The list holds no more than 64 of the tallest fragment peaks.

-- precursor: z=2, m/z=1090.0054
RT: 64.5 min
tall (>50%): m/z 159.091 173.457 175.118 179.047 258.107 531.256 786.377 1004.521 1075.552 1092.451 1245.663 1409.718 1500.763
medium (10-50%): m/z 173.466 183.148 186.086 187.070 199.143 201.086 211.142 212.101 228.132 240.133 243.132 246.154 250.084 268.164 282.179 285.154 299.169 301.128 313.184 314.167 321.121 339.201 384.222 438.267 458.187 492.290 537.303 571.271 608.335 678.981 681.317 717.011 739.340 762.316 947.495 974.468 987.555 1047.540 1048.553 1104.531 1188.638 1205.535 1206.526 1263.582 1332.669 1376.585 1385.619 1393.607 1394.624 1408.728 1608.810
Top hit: YHGEQFC[+57.0215]GLLTSPTGPLAAC[+57.0215]
Est. probability: 90%
Modifications: carbamidomethylation on C7 and carbamidomethylation on C20
Molecular formula: C95H143N25O30S2
Monoisotopic mass: 2177.9874 Da
Mass error: +4.1 ppm
Intensity explained: 26%
Cleavages seen: 9 of 19
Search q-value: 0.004
Measured neutral mass: 2177.996 Da
Order not fixed by the main ion series: Y1-H2, G3-F6, C7-L9, T11-S12, P13-G15, P16-L17
Marked peaks:
  179.047 y1
  250.084 y2
  268.164 internal GPL
  282.179 internal PLA
  301.128 b2
  321.121 y3
  339.201 internal GPLA
  531.256 y5
  537.303 internal PTGPLA
  762.316 b6
  786.377 y8
  1092.451 b9
  1205.535 b10
  1376.585 b12-NH3
  1393.607 b12

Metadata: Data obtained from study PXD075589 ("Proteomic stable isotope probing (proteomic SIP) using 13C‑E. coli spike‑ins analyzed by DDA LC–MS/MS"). The sample: organism: mouse gut microbiome with Escherichia coli spike-in; material: feces peptides spiked with E. coli peptides; treatment: 13C-labeled E. coli peptide spike-in; dose: 50 atom% 13C. The enzyme used for digestion was trypsin. Setup: Orbitrap Fusion, HCD.